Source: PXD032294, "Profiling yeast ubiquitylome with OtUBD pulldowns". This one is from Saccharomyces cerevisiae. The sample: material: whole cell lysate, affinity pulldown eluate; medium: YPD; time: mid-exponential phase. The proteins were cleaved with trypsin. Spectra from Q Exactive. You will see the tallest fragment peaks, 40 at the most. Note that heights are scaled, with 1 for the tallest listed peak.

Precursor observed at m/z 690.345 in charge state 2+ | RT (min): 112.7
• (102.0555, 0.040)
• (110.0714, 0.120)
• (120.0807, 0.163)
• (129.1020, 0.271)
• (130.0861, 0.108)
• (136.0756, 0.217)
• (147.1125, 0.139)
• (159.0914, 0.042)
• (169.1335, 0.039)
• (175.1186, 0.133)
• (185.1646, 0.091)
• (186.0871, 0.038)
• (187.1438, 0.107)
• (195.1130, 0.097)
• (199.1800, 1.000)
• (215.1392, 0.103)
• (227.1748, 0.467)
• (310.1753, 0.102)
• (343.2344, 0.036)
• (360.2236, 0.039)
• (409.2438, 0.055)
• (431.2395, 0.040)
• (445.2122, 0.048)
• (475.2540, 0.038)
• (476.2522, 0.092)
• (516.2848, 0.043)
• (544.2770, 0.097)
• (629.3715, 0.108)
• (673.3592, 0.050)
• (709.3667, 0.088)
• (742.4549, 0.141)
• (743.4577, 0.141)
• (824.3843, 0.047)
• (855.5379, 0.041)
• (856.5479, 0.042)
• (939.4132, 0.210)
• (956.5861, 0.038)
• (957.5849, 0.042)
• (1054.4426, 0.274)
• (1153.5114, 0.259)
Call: LIVDN[Deamidated]DNWVYK - firm, 99%
PTMs: deamidation on N5 | Monoisotopic mass: 1378.6769 Da | Matched intensity: 63% | Protein: 26S proteasome regulatory subunit RPN1 (RPN1, P38764) | Protein positions: 399-409 | Taxon: Saccharomyces cerevisiae
Interpreted peaks:
147.1125: y1
310.1753: y2
409.2438: y3
709.3667: y5
824.3843: y6
939.4132: y7
1054.4426: y8
1153.5114: y9
227.1748: b2
129.1020: y1-H2O
130.0861: y1-NH3
199.1800: a2
136.0756: imm Y
159.0914: imm W